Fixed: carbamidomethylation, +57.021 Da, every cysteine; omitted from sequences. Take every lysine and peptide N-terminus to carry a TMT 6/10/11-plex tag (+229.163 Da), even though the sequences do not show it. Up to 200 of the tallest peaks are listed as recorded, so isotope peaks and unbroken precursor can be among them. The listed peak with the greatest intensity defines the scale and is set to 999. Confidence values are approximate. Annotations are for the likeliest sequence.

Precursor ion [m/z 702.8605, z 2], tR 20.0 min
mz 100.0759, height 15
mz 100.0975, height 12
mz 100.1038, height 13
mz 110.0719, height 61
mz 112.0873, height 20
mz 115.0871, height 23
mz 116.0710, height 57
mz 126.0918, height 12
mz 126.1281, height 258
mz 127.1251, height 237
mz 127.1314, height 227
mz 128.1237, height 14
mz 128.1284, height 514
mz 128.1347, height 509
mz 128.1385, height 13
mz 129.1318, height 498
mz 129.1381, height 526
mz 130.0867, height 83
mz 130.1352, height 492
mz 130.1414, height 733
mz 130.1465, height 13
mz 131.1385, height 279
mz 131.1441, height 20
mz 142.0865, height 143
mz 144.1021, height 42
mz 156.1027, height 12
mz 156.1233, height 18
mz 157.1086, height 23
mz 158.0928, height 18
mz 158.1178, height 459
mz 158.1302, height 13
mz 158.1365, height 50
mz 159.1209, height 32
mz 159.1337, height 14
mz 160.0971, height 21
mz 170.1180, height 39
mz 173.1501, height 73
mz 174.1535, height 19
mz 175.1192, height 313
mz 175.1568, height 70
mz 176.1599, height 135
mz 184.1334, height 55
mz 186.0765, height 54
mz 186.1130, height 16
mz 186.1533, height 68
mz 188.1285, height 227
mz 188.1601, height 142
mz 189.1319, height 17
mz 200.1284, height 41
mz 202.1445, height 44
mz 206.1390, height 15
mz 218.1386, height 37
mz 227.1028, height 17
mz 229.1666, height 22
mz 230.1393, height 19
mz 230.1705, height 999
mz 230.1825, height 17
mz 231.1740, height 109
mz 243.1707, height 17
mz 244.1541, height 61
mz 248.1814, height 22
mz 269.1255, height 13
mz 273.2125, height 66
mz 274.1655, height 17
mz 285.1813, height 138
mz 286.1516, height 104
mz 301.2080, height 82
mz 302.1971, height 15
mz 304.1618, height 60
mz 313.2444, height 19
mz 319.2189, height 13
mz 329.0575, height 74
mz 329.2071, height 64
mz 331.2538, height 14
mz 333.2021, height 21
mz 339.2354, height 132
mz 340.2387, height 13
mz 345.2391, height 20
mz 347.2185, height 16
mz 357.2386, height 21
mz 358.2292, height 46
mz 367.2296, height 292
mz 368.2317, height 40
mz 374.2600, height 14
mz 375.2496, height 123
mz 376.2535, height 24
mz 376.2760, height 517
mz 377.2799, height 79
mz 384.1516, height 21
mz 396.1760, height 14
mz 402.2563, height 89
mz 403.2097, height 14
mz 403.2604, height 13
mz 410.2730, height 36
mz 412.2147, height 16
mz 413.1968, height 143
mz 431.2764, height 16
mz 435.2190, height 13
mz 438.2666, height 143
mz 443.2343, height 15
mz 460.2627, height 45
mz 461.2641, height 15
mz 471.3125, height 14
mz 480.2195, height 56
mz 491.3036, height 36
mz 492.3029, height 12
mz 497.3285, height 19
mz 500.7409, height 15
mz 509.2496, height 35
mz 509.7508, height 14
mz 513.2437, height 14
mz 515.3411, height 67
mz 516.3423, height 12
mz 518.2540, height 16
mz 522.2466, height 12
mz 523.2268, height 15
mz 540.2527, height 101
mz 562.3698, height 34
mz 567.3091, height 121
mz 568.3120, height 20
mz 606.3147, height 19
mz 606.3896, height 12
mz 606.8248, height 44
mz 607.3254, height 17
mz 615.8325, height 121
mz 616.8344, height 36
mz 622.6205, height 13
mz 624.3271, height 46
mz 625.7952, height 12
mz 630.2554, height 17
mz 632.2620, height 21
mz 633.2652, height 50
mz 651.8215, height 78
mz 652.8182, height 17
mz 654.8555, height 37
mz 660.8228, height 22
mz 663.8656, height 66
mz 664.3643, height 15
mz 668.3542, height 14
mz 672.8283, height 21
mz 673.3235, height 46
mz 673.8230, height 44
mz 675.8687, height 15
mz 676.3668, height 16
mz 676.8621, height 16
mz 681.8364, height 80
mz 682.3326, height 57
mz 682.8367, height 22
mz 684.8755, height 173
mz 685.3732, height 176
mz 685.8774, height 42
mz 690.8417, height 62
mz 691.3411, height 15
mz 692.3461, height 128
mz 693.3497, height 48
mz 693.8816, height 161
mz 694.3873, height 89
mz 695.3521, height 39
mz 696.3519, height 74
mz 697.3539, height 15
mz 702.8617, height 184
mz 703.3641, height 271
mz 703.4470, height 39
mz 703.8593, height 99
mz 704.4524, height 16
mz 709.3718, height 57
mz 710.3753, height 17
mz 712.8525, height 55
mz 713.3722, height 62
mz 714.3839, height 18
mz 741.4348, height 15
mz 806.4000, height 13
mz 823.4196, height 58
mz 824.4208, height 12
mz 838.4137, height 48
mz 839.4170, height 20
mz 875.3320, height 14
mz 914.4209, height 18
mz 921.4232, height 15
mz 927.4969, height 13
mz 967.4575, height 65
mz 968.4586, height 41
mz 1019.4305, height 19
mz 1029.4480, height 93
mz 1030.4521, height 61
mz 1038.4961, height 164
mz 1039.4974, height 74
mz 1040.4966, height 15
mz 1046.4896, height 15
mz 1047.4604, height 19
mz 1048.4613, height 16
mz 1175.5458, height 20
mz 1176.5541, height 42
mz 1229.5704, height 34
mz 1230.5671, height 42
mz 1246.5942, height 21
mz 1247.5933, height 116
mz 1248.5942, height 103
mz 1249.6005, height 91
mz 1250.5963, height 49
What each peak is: y1 at 376.2760, y2 at 491.3036, y3 at 709.3718, y4 at 838.4137, y5 at 967.4575, y6 at 1038.4961, b1 at 367.2296, b2 at 438.2666, b3 at 567.3091, b4 at 696.3519, b5 at 914.4209, b6 at 1029.4480, y3-NH3 at 692.3461, a1 at 339.2354, a2 at 410.2730, a4 at 668.3542, parent^2 at 702.8617, immonium H at 110.0719, tag ion at 230.1705, tag reporter at 126.1281, tag reporter at 127.1251, tag reporter at 127.1314, tag reporter at 128.1237, tag reporter at 128.1284, tag reporter at 128.1347, tag reporter at 128.1385, tag reporter at 129.1318, tag reporter at 129.1381, tag reporter at 130.1352, tag reporter at 130.1414, tag reporter at 130.1465, tag reporter at 131.1385, tag reporter at 131.1441, tag ion iso1 at 231.1740, a1 iso1 at 340.2387, b1 iso1 at 368.2317, y1 iso1 at 377.2799, y2 iso1 at 492.3029, b3 iso1 at 568.3120, y3-NH3 iso1 at 693.3497, b4 iso1 at 697.3539, parent^2 iso1 at 703.3641, parent^2 iso2 at 703.8593, y3 iso1 at 710.3753, y4 iso1 at 839.4170, y5 iso1 at 968.4586, b6 iso1 at 1030.4521, y6 iso1 at 1039.4974, y6 iso2 at 1040.4966
Suggested sequence: HAEEW(+31.99)DK
Probability correct: 90%
Close rivals: n/a
Calculated monoisotopic mass: 1403.7087 Da
Precursor mass error: -1.6 ppm
Backbone bonds with an ion: 6 of 6
Protein match: Amine oxidase [flavin-containing] A (Maoa, Q64133)
Organism: Mus musculus
Measured neutral mass: 1403.706 Da
Stretches of unproven order: none

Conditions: The specimen is from Mus musculus. The sample: strain: C57BL/6 background; material: tibialis anterior muscle; health: mixed: healthy and Duchenne muscular dystrophy models; time: 16 weeks of age; multiplexed genotypes: wild type, mdx, mdx52 (3 mice each); fraction: IEF fraction 63. Digested with trypsin. These are HCD spectra acquired on Q Exactive.